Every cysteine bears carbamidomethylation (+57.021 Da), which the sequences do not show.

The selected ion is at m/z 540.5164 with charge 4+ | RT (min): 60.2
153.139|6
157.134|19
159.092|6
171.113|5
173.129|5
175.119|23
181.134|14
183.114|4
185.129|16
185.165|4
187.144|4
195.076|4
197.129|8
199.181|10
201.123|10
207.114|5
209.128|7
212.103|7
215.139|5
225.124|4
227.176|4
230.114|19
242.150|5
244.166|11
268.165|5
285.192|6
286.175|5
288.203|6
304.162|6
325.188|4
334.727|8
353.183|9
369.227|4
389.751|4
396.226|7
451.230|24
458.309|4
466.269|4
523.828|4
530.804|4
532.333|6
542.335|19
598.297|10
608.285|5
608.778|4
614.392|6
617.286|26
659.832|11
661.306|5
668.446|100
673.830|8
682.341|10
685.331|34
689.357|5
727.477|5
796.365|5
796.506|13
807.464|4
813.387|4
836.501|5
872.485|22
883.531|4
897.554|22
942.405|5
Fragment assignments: 175.119 [y1] | 304.162 [y2] | 451.230 [y3] | 598.297 [y4] | 685.331 [y5] | 813.387 [y6] | 617.286 [b10^2+] | 673.830 [b11^2+] | 796.365 [y6-NH3] | 682.341 [y11-NH3^2+] | 608.285 [b10-H2O^2+] | 608.778 [b10-NH3^2+] | 325.188 [int. PNL] | 159.092 [imm(W)]
Proposed peptide: KYWEDGSRPNLQSFFER
Probability correct: 0.90
Elemental formula: C98H139N27O29; Theoretical neutral mass: 2158.0232 Da; Error: +6.1 ppm; Bond coverage: 7 of 16; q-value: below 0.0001; Measured neutral mass: 2158.036 Da; Order not shown by the fragments: K1-N10
Probably co-isolated: ALTQPLGLLR [z=2] - 185.129 [b2] | 286.175 [b3] | 288.203 [y2] | 458.309 [y4] | 668.446 [y6] | 796.506 [y7] | 897.554 [y8]

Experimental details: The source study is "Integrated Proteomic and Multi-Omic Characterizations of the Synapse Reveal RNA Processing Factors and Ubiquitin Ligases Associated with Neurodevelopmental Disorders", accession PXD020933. The study covers Homo sapiens and Mus musculus. The sample: strain: hiPSC-derived induced neurons; material: induced neurons; time: 3 weeks; extract: postsynaptic density fraction. Proteins were subjected to digestion with trypsin. Instrument: Q Exactive, HCD.